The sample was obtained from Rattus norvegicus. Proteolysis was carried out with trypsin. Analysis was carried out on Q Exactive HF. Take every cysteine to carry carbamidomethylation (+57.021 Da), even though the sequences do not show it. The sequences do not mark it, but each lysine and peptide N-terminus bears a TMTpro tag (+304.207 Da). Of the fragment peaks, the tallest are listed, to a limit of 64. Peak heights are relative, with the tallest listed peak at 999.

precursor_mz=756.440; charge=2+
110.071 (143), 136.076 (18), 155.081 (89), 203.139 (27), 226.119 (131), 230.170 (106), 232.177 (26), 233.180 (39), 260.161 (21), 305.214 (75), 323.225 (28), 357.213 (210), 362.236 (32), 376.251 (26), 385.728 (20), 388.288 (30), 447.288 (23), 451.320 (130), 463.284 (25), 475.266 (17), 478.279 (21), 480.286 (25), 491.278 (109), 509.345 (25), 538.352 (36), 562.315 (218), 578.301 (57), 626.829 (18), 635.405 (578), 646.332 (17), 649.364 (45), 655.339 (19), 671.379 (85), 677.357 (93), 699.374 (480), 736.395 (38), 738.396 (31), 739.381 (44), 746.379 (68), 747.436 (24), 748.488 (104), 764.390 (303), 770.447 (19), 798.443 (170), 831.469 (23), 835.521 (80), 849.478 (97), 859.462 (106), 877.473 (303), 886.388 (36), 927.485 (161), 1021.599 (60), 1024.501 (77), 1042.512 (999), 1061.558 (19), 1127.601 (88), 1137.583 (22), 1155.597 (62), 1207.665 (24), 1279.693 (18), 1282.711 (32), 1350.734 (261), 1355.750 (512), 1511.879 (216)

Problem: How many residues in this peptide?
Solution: A total of 8 residues.

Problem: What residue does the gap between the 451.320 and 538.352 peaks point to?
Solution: The residue matching the gap of 87.032 is serine (S), residue mass 87.032.

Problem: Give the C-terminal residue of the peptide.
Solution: Residue: lysine (K).

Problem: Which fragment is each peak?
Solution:
intact tag 305.21
b1 362.24
y1 451.32
a2 463.28
b2 491.28
y2 538.35
y3 635.41
a3 649.36
b3 677.36
a4 736.40
b4-18 746.38
precursor-18^2 747.44
y4 748.49
b4 764.39
y5 835.52
a5 849.48
b5-18 859.46
b5 877.47
y6 1021.60
b7 1061.56
precursor 1511.88

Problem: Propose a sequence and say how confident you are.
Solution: GEWSLPSK, firm

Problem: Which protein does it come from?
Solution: Palmitoyl-protein thioesterase ABHD10, mitochondrial (Abhd10, Q5I0K5), residues 192 to 199; number of other genes with the same peptide: 1.